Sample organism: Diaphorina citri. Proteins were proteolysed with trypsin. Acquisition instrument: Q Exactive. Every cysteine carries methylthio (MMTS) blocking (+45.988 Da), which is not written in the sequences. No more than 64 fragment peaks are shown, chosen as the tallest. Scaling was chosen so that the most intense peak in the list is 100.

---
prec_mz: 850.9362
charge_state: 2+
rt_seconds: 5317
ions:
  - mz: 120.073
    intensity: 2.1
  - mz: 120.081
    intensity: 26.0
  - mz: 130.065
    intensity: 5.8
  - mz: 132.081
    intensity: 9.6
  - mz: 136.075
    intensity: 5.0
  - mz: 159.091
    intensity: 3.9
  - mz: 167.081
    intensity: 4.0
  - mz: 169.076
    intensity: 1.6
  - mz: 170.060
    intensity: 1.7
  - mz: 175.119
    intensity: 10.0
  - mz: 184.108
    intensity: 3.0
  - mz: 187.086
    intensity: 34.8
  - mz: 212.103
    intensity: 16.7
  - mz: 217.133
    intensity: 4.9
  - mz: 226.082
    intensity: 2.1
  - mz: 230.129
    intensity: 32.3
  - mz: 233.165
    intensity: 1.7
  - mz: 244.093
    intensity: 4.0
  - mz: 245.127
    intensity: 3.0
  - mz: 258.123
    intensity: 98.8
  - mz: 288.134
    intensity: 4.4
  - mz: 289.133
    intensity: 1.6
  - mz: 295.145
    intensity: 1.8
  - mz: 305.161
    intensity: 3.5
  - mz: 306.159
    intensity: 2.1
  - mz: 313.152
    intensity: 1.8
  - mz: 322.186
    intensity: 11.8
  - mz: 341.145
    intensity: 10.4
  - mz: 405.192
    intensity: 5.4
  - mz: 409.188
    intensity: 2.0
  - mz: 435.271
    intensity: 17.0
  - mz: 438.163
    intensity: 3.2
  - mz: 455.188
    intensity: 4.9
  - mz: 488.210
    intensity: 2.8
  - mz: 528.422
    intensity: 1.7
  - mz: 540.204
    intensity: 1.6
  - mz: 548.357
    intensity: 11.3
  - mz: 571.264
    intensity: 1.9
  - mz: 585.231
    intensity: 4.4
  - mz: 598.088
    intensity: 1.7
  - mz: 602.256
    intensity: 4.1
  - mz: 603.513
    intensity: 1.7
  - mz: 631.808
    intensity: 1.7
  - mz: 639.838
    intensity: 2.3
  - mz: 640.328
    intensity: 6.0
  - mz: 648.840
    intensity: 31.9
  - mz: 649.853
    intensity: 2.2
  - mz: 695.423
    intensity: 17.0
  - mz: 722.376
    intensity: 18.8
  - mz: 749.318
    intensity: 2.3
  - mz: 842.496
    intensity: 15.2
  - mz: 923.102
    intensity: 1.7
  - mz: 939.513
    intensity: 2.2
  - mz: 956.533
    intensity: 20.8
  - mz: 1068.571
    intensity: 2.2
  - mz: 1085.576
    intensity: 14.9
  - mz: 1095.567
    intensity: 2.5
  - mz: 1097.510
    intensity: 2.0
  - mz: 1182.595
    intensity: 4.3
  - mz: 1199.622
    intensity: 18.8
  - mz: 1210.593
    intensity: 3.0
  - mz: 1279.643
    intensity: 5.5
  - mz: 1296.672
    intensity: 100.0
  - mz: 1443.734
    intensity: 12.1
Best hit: AWFPNENFFIIFR
Assignment confidence: 99%
Other candidates: none in contention
Mods: none
Precursor mass error: +4.0 ppm
Share of listed intensity explained: 83%
Cleavages seen: 11 of 12
Protein match: Uncharacterized protein LOC113472388 (LOC113472388, A0A3Q0JHN8)
Location: 211-223
Organism: Diaphorina citri
Observed mass: 1699.858 Da
Stretches of unproven order: A1-W2
Fragment matches:
120.081	immonium F
159.091	immonium W
175.119	y_1
184.108	internal PN-CO
212.103	internal PN
217.133	internal FP-CO
226.082	internal NE-H2O
230.129	a_2
244.093	internal NE
245.127	internal FP
258.123	b_2
295.145	internal FF
305.161	y_2-NH3
322.186	y_2
341.145	internal PNE
405.192	b_3
409.188	internal NFF
435.271	y_3
455.188	internal PNEN
488.210	internal FPNE
548.357	y_4
602.256	internal PNENF
639.838	y_10-H2O²⁺
640.328	y_10-NH3²⁺
648.840	y_10²⁺
695.423	y_5
722.376	y_11²⁺
842.496	y_6
939.513	y_7-NH3
956.533	y_7
1085.576	y_8
1182.595	y_9-NH3
1199.622	y_9
1279.643	y_10-NH3
1296.672	y_10
1443.734	y_11